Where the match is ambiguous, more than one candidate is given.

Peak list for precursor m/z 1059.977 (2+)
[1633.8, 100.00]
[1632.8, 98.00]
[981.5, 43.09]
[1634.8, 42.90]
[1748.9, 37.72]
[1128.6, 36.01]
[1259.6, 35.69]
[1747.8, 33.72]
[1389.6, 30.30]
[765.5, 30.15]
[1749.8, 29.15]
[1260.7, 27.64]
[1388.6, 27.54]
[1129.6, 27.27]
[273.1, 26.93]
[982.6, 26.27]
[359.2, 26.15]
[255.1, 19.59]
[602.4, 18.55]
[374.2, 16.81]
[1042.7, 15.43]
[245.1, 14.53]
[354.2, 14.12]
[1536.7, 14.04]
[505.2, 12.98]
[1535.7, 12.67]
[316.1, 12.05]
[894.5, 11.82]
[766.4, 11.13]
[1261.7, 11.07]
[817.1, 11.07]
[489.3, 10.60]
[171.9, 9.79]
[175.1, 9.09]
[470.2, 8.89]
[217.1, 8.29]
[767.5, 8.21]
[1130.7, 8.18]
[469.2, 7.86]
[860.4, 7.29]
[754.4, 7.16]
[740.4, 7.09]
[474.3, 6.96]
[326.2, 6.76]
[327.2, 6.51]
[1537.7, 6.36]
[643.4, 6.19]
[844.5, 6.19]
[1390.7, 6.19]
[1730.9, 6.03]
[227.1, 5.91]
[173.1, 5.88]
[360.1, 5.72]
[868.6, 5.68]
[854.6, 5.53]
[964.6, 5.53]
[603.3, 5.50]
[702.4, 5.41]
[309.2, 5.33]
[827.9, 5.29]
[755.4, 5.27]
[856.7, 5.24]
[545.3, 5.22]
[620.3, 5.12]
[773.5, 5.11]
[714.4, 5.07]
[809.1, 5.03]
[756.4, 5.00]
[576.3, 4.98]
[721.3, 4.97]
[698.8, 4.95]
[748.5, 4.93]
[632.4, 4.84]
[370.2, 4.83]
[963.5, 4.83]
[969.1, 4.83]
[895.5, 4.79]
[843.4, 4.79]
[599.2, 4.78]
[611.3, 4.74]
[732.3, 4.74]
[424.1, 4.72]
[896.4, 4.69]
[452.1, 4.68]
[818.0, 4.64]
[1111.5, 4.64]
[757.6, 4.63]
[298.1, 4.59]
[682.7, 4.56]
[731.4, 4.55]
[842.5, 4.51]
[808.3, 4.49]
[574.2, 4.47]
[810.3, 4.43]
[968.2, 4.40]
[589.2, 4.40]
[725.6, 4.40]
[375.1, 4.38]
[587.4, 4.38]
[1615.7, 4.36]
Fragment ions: y1 = 175.1; y3 = 359.2; y4 = 474.3; y5 = 545.3; y6 = 602.4; y7 = 765.5; y8 = 894.5; y9 = 981.5; y10 = 1128.6; y11 = 1259.6; y12 = 1388.6; y13 = 1535.7; y14 = 1632.8; y14++ = 817.1; y15 = 1747.8; b3 = 273.1; b7 = 731.4; b8 = 860.4; y7-NH3 = 748.5; y10-NH3 = 1111.5; y14-NH3 = 1615.7; b3-H2O = 255.1; b4-H2O = 354.2; b5-H2O = 469.2; b5-NH3 = 470.2; b7-NH3 = 714.4; b8-H2O = 842.5; b8-NH3 = 843.4; a3 = 245.1; y3 iso1 = 360.1; y6 iso1 = 603.3; y7 iso1 = 766.4; y8 iso1 = 895.5; y9 iso1 = 982.6; y10 iso1 = 1129.6; y11 iso1 = 1260.7; y13 iso1 = 1536.7; y14 iso1 = 1633.8; y15 iso1 = 1748.9
Candidates, best first:
1. GNTVDPFEMFSEYGADALR | almost certain
Modified residues: none
Chemical formula: C93H135N23O32S
Cleavages seen: 15 of 18
Neutral mass: 2117.939 Da
Stretches of unproven order: G1-T3, A17-L18

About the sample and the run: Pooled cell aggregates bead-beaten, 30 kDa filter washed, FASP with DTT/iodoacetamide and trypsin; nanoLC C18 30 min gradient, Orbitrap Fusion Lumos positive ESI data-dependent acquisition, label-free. Experimental condition: organism: enrichment culture (Acetobacterium wieringae and Comamonas sp.); material: cells; medium: H2/bicarbonate minimal medium; treatment: no isoprene; time: 10 days. Peptides were produced with trypsin as the protease. MS/MS on Orbitrap Fusion Lumos, fragmentation by HCD. Fragment masses are of low resolution, good to about 0.5 m/z.